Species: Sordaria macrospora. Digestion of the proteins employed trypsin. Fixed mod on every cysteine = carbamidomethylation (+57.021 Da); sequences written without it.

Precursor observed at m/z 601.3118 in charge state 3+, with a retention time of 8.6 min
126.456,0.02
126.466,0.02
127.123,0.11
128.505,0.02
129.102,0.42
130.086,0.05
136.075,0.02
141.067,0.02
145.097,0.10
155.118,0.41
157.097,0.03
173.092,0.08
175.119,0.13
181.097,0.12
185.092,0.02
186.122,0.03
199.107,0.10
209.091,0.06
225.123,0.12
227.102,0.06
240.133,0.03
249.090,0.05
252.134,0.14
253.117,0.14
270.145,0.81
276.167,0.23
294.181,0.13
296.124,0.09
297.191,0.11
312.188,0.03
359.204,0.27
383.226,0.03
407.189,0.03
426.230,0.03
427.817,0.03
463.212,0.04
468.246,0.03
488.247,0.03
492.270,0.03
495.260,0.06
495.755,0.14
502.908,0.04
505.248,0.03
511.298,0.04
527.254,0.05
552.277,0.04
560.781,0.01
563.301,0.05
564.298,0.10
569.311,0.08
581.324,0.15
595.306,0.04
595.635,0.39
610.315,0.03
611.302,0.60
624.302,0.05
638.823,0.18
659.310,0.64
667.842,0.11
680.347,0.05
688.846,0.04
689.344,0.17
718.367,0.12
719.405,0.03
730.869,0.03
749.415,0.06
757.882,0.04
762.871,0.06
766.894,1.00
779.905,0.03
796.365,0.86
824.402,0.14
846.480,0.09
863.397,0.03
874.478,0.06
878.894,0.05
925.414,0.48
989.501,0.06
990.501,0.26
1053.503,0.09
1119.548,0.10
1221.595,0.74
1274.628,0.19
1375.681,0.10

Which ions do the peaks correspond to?
175.119 -> y1 +R, 359.204 -> y3 +PS, 488.247 -> y4 +E, 659.310 -> y6 +GN, 796.365 -> y7 +H, 925.414 -> y8 +E, 463.212 -> y8 2+, 1053.503 -> y9 +K, 527.254 -> y9 2+, 1221.595 -> y11 +PA, 611.302 -> y11 2+, 667.842 -> y12 2+ +L, 718.367 -> y13 2+ +T, 766.894 -> y14 2+ +P, 824.402 -> y15 2+ +D, 155.118 -> b1 +[Delta:H(2)C(2)]-K, 270.145 -> b2 +D, 468.246 -> b4 +PT, 581.324 -> b5 +L, 749.415 -> b7 +PA, 757.882 -> y14-H2O 2+, 252.134 -> b2-H2O, 253.117 -> b2-NH3, 564.298 -> b5-NH3, 495.260 -> b9-NH3 2+, 563.301 -> b10-H2O 2+, 127.123 -> a1, 595.306 -> precursor-H2O 3+, 595.635 -> precursor-NH3 3+, 157.097 -> int PS-CO, 181.097 -> int PT-H2O, 185.092 -> int PS, 199.107 -> int PT, 209.091 -> int EP-H2O, 227.102 -> int EP, 297.191 -> int PAK, 383.226 -> int TLPA

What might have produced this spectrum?
[Delta:H(2)C(2)]-KDPTLPAKEHGNEPSR (highly likely)

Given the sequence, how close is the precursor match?
By calculation the m/z is 601.3112, which means an error of +0.9 ppm.